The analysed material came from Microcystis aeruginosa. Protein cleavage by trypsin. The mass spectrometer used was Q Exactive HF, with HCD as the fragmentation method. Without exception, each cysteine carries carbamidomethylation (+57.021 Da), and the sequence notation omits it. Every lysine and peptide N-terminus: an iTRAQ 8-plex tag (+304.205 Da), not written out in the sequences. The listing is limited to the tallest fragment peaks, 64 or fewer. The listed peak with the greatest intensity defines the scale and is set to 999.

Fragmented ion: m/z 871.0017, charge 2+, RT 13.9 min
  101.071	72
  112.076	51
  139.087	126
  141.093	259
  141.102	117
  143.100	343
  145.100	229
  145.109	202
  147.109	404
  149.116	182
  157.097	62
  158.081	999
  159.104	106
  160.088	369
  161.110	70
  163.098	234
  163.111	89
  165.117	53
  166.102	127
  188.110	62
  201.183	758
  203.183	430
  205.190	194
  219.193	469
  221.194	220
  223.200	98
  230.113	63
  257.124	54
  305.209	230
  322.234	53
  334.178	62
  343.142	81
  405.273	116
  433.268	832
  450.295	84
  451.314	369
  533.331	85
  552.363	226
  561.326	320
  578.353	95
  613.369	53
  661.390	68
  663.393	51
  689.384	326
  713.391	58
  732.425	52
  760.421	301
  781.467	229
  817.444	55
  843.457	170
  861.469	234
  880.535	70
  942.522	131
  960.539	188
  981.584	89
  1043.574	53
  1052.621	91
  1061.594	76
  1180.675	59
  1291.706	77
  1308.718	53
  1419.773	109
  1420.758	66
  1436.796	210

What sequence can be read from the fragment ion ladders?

Precursor m/z 871.0017, charge 2+, neutral mass 1739.989 Da.

y series from the C-terminal end, starting value H2O + H+ (19.018):
y1 451.314: +432.296 = K(+304.21)
y2 552.363: +101.049 = T
y4 781.467: +229.104 = perhaps Q + T (order unknown)
y5 880.535: +99.068 = V
y6 981.584: +101.049 = T
y7 1052.621: +71.037 = A
y8 1180.675: +128.054 = Q
Whole peptide (MH+) minus the last y ion: 560.32 = perhaps Q + Q, after taking off the terminal +304.21

b ladder, read from the N-terminal end, beginning with a proton (1.007):
b1 433.268: +432.261 = Q with the terminal +304.21
b2 561.326: +128.058 = Q
b3 689.384: +128.058 = Q
b4 760.421: +71.037 = A
b5 861.469: +101.048 = T
b6 960.539: +99.070 = V

Combined: QQQATV[229.104]TK. These steps give only the mass of each gap.

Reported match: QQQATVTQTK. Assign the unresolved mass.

229.104 Da is TQ, whose residues add up to 229.106.
Peptide mass: 1739.999 Da (calculated).

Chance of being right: 99%
Labelled peaks: 101.071 is imm Q | 305.209 is intact tag | 405.273 is a1 | 433.268 is b1 | 451.314 is y1 | 533.331 is a2 | 552.363 is y2 | 561.326 is b2 | 661.390 is a3 | 663.393 is y3-17 | 689.384 is b3 | 732.425 is a4 | 760.421 is b4 | 781.467 is y4 | 843.457 is b5-18 | 861.469 is b5 | 880.535 is y5 | 942.522 is b6-18 | 960.539 is b6 | 981.584 is y6 | 1043.574 is b7-18 | 1052.621 is y7 | 1180.675 is y8 | 1291.706 is y9-17